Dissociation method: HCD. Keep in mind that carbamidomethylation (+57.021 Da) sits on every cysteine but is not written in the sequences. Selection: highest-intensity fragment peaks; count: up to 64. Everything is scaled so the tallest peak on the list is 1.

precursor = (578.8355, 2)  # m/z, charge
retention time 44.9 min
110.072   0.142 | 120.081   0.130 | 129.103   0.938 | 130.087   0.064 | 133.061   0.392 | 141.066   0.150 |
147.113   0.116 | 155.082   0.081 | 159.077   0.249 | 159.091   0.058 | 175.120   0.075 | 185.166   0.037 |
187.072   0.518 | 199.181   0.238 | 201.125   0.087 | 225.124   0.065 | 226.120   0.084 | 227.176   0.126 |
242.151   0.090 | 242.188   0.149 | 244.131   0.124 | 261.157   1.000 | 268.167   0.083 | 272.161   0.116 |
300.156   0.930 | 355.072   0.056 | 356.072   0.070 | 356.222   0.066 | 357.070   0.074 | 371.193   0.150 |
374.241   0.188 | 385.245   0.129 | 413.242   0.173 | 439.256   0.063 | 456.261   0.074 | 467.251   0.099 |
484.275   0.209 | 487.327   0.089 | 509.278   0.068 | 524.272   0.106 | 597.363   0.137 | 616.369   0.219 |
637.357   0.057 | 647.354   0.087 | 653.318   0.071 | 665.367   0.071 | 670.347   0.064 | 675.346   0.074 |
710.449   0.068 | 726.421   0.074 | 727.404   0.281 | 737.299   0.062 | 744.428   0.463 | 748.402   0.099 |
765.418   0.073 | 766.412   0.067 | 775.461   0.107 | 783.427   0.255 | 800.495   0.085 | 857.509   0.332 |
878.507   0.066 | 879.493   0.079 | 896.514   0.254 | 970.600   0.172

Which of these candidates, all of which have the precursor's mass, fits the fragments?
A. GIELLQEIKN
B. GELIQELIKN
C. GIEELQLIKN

Choose B, GELIQELIKN. Series b and y, matched ions: 9 for A, 14 for B and 9 for C.

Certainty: confident
Peak assignments: 133.061: y1 | 159.077: a2 | 187.072: b2 | 199.181: int. LI-CO | 227.176: int. LI | 242.151: int. IQ | 242.188: int. IK | 244.131: y2-NH3 | 261.157: y2 | 272.161: a3 | 300.156: b3 | 356.222: int. ELI | 371.193: int. IQE | 374.241: y3 | 385.245: a4 | 413.242: b4 | 484.275: int. ELIQ | 487.327: y4 | 524.272: b5-NH3 | 616.369: y5 | 653.318: b6-NH3 | 670.347: b6 | 726.421: y6-H2O | 727.404: y6-NH3 | 744.428: y6 | 765.418: b7-H2O | 783.427: b7 | 857.509: y7 | 878.507: b8-H2O | 879.493: b8-NH3 | 896.514: b8 | 970.600: y8